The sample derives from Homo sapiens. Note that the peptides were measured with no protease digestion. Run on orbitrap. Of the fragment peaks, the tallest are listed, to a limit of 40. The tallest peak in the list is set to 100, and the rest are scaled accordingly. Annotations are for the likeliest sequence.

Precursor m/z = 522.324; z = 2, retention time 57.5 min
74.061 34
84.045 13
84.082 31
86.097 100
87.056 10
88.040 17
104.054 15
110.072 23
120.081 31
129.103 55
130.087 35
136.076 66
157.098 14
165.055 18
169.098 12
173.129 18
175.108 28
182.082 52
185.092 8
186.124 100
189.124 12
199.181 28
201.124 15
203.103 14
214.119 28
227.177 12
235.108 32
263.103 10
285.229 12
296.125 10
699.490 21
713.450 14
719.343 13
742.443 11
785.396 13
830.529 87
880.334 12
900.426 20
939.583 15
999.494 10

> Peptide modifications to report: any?
None.

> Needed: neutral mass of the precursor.
By the relation M = (m/z − 1.00728) × 2, M is 1042.633 Da.

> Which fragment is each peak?
189.124 is y2 +AV, 699.490 is y6, 830.529 is y7 +M, 214.119 is b2 +NV, 742.443 is b6, 87.056 is a1, 186.124 is a2, 84.082 is imm K-NH3, 86.097 is imm L/I, 104.054 is imm M

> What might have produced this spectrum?
- NVMLRKIAV 99%

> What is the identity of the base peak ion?
m/z 186.124 is due to a2, that is, the first 2 residues (NV), charge 1+, minus CO.